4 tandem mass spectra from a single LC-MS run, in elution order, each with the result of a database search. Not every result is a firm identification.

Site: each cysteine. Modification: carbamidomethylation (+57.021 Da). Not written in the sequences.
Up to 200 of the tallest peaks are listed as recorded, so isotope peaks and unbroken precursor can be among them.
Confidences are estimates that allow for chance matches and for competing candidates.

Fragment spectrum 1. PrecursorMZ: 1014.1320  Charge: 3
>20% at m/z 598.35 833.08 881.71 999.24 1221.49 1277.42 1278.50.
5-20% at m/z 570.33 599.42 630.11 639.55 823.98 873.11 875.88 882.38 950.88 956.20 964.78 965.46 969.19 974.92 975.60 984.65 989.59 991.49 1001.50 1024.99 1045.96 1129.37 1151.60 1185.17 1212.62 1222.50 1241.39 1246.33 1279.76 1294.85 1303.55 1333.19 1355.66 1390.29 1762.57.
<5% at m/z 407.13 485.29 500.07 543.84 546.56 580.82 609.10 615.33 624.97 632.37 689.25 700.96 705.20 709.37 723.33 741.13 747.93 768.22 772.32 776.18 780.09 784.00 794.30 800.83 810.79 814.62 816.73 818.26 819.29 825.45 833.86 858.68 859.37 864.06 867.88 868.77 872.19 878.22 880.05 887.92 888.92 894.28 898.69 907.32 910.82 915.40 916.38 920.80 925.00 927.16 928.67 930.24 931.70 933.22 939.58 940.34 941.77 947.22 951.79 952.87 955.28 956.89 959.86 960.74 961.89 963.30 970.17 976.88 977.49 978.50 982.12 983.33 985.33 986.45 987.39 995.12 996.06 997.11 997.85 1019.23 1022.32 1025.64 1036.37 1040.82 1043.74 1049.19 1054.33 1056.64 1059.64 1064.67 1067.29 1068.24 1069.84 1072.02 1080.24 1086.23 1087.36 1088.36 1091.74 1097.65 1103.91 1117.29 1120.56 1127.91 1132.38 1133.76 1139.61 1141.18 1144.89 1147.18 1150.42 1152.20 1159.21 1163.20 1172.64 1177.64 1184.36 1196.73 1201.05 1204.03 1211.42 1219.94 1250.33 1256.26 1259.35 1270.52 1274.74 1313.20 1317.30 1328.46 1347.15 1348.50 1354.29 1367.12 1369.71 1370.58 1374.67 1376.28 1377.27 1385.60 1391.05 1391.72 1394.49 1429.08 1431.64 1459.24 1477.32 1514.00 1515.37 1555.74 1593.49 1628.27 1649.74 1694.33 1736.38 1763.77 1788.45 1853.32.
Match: DRNVIPDT[Phospho]PPST[Phospho]PLVPSQTSSEWDIK as its M+1 isotope 0.65 / DRNVIPDT[Phospho]PPS[Phospho]TPLVPSQTSSEWDIK as its M+1 isotope 0.30
Peaks accounted for for the leading candidate: b5 at 598.35, b5 iso1 at 599.42, y11(2+) at 639.55, b15-H3PO4(2+) at 833.08, b15-H2O(2+) or b15-NH3(2+) at 873.11, b15(2+) at 881.71, b17-H3PO4(2+) at 925.00, b17-H2O(2+) at 964.78, y8 or b17-NH3(2+) at 965.46, y21-H2O(2+) at 1212.62, y21(2+) at 1221.49, y11 at 1277.42, y11 iso1 at 1278.50, b15 at 1762.57

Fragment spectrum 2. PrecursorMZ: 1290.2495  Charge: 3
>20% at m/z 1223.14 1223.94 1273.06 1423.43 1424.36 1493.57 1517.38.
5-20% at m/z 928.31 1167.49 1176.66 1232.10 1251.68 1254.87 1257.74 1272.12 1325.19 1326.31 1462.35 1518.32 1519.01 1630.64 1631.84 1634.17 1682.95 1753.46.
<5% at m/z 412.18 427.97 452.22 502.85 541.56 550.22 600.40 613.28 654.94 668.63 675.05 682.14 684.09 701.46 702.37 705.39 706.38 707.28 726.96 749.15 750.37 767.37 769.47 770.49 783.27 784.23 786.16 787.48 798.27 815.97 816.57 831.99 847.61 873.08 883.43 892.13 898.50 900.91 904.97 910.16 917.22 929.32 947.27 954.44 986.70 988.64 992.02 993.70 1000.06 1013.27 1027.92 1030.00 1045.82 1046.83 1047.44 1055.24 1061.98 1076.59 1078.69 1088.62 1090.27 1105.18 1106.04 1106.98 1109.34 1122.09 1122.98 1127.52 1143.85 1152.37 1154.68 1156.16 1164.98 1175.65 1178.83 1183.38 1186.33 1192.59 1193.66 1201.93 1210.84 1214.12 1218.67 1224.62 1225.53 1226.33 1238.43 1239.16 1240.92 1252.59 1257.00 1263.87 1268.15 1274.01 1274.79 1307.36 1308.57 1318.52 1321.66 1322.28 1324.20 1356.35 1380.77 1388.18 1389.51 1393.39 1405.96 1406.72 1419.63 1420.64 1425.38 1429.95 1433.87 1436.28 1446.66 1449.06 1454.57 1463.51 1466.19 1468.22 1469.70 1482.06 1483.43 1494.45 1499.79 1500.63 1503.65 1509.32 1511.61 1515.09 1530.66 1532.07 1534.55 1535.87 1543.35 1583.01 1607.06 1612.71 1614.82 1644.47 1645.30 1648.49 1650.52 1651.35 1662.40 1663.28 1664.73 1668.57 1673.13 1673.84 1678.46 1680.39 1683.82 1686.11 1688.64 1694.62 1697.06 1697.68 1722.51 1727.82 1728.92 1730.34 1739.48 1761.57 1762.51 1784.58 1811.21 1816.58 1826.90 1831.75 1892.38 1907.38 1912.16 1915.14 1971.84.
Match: DGSS[Phospho]VEEVKAELVPEQEEAMLPVEESEAAGDGVETK as its M+1 isotope 0.50 / DGS[Phospho]SVEEVKAELVPEQEEAMLPVEESEAAGDGVETK as its M+1 isotope 0.40
Peaks accounted for for the leading candidate: b5-H3PO4 at 427.97, b6 at 654.94, b17-H3PO4(2+) at 904.97, y23(2+) at 1223.14, precursor-H3PO4(3+) at 1257.74, y24(2+) at 1273.06, b12-NH3 at 1307.36, b13 at 1423.43, b13 iso1 at 1424.36, b27-H3PO4(2+) at 1462.35, y28(2+) at 1493.57, y15 at 1517.38, y15 iso1 at 1518.32, y16 at 1630.64

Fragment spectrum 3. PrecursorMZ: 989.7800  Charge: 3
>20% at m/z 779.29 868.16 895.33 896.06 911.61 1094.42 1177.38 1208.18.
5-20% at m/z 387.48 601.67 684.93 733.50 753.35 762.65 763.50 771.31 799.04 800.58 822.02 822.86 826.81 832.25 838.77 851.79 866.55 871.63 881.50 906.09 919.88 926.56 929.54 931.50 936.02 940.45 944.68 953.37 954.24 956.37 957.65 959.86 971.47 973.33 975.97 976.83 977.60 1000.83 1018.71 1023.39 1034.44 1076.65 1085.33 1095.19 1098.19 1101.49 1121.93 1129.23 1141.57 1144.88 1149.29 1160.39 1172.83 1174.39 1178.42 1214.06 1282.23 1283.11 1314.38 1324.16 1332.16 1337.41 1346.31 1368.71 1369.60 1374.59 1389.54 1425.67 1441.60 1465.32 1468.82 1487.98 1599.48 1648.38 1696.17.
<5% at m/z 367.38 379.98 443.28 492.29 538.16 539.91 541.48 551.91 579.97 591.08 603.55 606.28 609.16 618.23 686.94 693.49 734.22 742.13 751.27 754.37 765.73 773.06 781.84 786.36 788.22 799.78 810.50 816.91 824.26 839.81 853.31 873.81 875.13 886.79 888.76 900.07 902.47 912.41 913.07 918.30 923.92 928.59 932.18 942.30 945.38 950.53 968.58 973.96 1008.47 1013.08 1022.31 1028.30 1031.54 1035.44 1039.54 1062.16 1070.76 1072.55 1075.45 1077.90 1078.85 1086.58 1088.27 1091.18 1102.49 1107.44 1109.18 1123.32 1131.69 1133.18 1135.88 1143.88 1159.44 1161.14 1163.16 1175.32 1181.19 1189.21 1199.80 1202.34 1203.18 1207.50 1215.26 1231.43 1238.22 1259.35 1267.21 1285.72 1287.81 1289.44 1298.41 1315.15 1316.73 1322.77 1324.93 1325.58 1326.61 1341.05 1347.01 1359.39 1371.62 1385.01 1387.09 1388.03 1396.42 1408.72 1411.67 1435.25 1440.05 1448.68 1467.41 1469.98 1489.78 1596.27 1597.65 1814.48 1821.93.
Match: CDYINIPTTVFTPLEYGCCGLSEEK as its M+1 isotope 0.90
Intensity explained: 24%
Peaks accounted for: y13(2+) at 771.31, b6 at 779.29, y14(2+) or y7 at 822.02, y15(2+) at 895.33, y16(2+) at 944.68, y19-H2O(2+) at 1085.33, y19(2+) at 1094.42, b10-NH3 at 1160.39, b10 at 1177.38, b10 iso1 at 1178.42, y10 at 1202.34, y10 iso1 at 1203.18, y21(2+) at 1208.18, y11-NH3 at 1314.38, y23(2+) or b23(2+) at 1346.31, b12 at 1425.67

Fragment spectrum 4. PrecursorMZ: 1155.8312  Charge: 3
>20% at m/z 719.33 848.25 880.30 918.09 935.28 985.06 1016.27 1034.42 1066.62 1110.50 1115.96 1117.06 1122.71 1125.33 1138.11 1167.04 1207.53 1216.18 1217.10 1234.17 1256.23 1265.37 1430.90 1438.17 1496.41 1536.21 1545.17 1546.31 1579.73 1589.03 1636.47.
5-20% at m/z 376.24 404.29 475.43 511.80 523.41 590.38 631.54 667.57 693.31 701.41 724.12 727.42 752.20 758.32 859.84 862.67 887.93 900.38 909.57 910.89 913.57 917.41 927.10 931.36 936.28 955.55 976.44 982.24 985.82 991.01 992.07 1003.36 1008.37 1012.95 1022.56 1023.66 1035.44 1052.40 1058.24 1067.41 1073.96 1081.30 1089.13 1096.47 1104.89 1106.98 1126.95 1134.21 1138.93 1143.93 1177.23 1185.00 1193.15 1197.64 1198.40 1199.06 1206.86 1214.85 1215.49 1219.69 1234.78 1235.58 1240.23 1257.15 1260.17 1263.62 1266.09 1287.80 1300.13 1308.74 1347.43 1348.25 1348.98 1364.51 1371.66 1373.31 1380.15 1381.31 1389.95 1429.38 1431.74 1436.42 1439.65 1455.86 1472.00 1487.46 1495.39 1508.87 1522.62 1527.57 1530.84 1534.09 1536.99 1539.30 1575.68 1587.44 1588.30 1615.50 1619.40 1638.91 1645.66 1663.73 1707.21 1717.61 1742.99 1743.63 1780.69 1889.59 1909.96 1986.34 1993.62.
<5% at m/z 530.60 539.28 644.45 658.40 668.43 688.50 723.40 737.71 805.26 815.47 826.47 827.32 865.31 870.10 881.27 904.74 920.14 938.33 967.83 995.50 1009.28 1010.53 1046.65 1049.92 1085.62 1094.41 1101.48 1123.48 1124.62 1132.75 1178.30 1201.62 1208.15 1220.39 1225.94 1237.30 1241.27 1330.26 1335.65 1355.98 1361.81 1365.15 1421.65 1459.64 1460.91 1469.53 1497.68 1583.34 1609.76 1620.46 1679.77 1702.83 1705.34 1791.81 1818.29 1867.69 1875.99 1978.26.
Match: KTAFEFDVNS[Phospho]DSS[Phospho]ETADLLSLVSEEDVSNR as its M+1 isotope 0.30 / KTAFEFDVNS[Phospho]DS[Phospho]SETADLLSLVSEEDVSNR as its M+1 isotope 0.20 / KTAFEFDVNSDS[Phospho]S[Phospho]ETADLLSLVSEEDVSNR as its M+1 isotope 0.15 / KTAFEFDVNS[Phospho]DSSET[Phospho]ADLLSLVSEEDVSNR as its M+1 isotope 0.15
Peaks accounted for for the leading candidate: y3 at 376.24, y5 at 590.38, b11(2+) at 667.57, y6 at 719.33, b6 at 724.12, y7 at 848.25, y8 at 935.28, y8 iso1 at 936.28, b8 at 938.33, b18-H3PO4(2+) at 1010.53, y9-H2O at 1016.27, y18(2+) at 1022.56, y9 at 1034.42, b9 at 1052.40, b19-H2O(2+) at 1106.98, b20-H3PO4(2+) at 1110.50, b19(2+) at 1115.96, b21-H3PO4(2+) at 1167.04, y21(2+) or b21-H2O(2+) at 1206.86, b21(2+) at 1216.18, b23-H3PO4(2+) at 1260.17, b22(2+) at 1265.37, b23-H2O(2+) at 1300.13, y12 at 1347.43, y12 iso1 at 1348.25, b24-H2O(2+) at 1364.51, b25(2+) at 1438.17, b26(2+) at 1495.39, b27-H3PO4(2+) at 1496.41, y26(2+) at 1508.87, b27-H2O(2+) at 1536.21, b27(2+) at 1545.17, y14 at 1575.68, b28-H2O(2+) at 1579.73, b28(2+) at 1589.03, b29(2+) at 1645.66, b14 at 1717.61, b16 at 1889.59

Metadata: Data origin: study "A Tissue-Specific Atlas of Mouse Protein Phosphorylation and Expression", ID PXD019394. The sample is from Mus musculus. Experimental condition: run type: fraction series; material: testis; extract: phosphopeptides, SCX-IMAC enrichment; fraction: 5. enzyme=trypsin. Instrument and fragmentation method: LTQ Orbitrap, CID. Fragment masses are of low resolution, good to about 0.5 m/z.